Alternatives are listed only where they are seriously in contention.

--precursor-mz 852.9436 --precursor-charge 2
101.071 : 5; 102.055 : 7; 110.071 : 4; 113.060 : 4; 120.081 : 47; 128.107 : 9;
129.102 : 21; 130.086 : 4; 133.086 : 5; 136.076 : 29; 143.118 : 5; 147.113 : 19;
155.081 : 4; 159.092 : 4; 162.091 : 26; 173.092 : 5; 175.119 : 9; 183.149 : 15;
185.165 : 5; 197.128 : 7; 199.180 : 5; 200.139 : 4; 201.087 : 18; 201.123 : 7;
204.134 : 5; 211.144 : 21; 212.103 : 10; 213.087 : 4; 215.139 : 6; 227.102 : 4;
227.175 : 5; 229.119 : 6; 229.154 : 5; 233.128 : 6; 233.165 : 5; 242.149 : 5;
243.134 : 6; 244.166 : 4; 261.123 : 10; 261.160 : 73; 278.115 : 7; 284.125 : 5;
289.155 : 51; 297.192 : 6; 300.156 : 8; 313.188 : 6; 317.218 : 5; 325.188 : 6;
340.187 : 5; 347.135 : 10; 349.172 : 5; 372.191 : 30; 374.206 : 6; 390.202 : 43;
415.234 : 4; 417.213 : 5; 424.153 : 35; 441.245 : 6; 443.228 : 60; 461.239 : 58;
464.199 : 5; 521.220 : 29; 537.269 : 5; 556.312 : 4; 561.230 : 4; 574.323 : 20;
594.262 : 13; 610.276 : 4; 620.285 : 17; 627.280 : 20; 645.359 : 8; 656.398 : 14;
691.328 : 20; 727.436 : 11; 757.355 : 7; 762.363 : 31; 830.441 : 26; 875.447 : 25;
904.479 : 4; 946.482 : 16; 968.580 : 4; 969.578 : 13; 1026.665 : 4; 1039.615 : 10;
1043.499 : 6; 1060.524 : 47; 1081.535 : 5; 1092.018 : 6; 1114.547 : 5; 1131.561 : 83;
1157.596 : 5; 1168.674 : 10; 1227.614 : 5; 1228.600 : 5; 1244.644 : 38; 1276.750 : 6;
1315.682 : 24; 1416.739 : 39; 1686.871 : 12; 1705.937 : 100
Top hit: (+26.02)-VYTAIANALAAVGDSDK
ID confidence: very likely
Precursor mass error: -0.2 ppm; Matched intensity: 56%; Cleavages seen: 14 of 16; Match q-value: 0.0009; Protein match: KH domain-containing protein At4g18375 (LOC107814867, A0A1S4C453); Location: 114-130; Measured neutral mass: 1703.873 Da
Ions assigned: 1131.561 y12, 261.160 a2, 443.228 b4-H2O, 461.239 b4, 289.155 b2, 1060.524 y11, 390.202 b3, 1416.739 y15, 1244.644 y13, 762.363 y8, 372.191 b3-H2O, 521.220 y5, 136.076 imm(Y), 830.441 b8, 875.447 y9, 1315.682 y14, 129.102 y1-H2O, 691.328 y7, 574.323 b5, 147.113 y1, 620.285 y6, 946.482 y10, 645.359 b6, 1043.499 y11-NH3, 242.149 int. AAV, 349.172 y3, 464.199 y4, 173.092 int. TA, 1227.614 y13-NH3, 155.081 int. TA-H2O, 130.086 y1-NH3, 556.312 b5-H2O

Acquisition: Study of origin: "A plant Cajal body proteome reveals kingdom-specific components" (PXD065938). Organism: Nicotiana benthamiana. The sample: material: leaf nuclear fractions and isolated Cajal bodies; extract: fluorescence-activated sorted nuclei and particles, crosslink reversed; method: label-free, Orbitrap Exploris 480, top20 HCD; pooled peak list. Protease for the digest: trypsin. Processing: isotope clusters collapsed and converted to charge 1; other peaks left as measured.